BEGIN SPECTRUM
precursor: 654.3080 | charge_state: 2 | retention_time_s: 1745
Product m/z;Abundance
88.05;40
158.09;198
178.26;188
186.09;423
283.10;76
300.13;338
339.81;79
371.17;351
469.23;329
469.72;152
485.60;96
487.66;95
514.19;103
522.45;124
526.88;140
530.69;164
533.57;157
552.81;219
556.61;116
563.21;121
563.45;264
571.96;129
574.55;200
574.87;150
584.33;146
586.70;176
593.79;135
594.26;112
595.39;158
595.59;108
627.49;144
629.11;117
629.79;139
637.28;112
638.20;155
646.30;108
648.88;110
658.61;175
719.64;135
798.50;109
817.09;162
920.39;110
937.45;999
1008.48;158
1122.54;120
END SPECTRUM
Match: NANAPGEAGHQNK (high, 90%)
Chemical formula: C52H82N20O20 | Precursor error: +0.0 ppm | Bonds covered: 3 of 12 | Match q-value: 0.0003 | Observed mass: 1306.601 Da
What each peak is: 158.09 -> a2, 186.09 -> b2, 283.10 -> b3-17, 300.13 -> b3, 371.17 -> b4, 469.23 -> y9^2, 937.45 -> y9, 1008.48 -> y10, 1122.54 -> y11

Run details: Proteins were proteolysed with trypsin. Method used for fragmentation: HCD.